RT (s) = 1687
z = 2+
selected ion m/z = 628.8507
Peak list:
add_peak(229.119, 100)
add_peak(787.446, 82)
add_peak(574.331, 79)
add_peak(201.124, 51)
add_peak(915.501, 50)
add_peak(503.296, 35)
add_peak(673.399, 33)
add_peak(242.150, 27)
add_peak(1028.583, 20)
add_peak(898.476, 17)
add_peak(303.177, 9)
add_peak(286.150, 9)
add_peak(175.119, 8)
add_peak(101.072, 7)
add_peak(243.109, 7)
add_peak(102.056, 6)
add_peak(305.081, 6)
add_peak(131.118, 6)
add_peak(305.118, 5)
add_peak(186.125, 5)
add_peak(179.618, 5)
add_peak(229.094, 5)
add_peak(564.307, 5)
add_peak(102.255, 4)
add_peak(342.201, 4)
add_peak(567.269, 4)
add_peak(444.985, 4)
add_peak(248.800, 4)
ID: VEIQNVASIQR
Confidence in the match: near certain, 99%
Mods: none
Calculated monoisotopic mass: 1255.6884 Da
Precursor error: -1.3 ppm
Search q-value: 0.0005
From protein: SNF2 protein (SMACR_05323, A0A8S8ZZ32)
Neutral mass: 1255.687 Da
Order taken from the database: V1-E2, S8-I9
Fragment matches: 101.072 is immonium Q; 102.056 is immonium E; 175.119 is y1; 201.124 is a2; 229.119 is b2; 242.150 is int. IQ; 243.109 is int. QN; 286.150 is y2-17; 303.177 is y2; 342.201 is b3; 503.296 is y4; 574.331 is y5; 673.399 is y6; 787.446 is y7; 898.476 is y8-17; 915.501 is y8; 1028.583 is y9

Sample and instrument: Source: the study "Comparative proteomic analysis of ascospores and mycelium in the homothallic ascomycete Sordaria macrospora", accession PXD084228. Organism of origin: Sordaria macrospora. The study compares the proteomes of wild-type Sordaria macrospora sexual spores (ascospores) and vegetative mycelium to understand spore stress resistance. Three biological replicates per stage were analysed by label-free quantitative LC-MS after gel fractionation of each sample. Sample conditions: genotype: wild type; medium: SWG medium. Digestion: trypsin. Instrument = Q Exactive HF; fragmentation = HCD.